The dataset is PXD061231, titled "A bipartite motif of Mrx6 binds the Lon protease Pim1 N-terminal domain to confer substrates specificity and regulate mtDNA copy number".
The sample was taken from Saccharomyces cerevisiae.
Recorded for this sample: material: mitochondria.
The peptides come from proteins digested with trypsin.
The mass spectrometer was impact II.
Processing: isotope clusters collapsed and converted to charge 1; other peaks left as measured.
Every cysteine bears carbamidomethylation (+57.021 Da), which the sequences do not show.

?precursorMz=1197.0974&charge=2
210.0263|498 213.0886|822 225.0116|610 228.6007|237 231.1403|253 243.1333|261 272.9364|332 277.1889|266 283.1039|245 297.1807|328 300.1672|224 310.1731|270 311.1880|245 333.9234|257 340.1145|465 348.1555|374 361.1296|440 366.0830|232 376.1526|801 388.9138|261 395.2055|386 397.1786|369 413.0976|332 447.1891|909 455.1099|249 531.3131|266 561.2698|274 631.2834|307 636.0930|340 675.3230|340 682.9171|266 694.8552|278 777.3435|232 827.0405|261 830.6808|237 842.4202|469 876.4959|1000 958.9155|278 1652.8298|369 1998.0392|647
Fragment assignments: 876.4959 y7, 397.1786 b4, 631.2834 b6 +YA
Proposed peptide: [+42.0106]-AAPDYALTDLIESDPRFESLK
Posterior probability: 60%
Observed mass: 2392.180 Da